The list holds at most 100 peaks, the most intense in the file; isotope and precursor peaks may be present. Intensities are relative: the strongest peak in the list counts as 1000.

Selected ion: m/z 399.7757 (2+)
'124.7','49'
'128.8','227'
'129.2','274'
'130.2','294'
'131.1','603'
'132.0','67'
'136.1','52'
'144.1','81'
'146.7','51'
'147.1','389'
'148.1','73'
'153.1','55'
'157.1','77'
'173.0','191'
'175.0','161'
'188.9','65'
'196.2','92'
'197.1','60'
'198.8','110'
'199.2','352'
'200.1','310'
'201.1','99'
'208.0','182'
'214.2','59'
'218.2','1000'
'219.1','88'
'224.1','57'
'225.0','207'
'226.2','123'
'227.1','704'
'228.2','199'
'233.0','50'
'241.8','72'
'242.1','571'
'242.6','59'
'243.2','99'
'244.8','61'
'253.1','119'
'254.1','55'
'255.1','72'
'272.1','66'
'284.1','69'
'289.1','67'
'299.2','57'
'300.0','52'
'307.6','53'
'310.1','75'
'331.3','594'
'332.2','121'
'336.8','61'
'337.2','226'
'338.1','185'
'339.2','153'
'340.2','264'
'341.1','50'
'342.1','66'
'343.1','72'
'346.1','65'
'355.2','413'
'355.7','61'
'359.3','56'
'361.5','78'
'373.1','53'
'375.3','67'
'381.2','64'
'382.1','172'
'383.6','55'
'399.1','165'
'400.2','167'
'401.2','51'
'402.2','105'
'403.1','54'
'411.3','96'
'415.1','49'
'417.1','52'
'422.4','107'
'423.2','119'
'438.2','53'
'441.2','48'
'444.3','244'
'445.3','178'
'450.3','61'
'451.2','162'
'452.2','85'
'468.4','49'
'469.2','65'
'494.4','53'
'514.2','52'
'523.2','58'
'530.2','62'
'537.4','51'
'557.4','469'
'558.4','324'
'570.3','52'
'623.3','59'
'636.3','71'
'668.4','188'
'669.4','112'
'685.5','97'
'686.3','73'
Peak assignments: y1 +K at 147.1 | y2 +A at 218.2 | y3 +I at 331.3 | y4 +L at 444.3 | y5 +L at 557.4 | y6 +Q at 685.5 | b2 +LQ at 242.1 | b3 +L at 355.2 | y6-NH3 at 668.4 | b2-H2O at 224.1 | b2-NH3 at 225.0 | b3-H2O at 337.2 | b4-H2O at 450.3
Best hit: LQLLIAK
Confidence: secure, 99%
Modifications: none; Molecular formula: C38H71N9O9; Explained intensity: 31%; Backbone bonds with an ion: 6 of 6; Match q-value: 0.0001; Observed mass: 797.537 Da; Residues the ladder does not order: none

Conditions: The sample analysed here came from Trichodesmium erythraeum IMS101. Proteins were proteolysed with trypsin. These spectra were measured on Orbitrap Fusion. The fragment scans are low resolution (about ±0.5 m/z).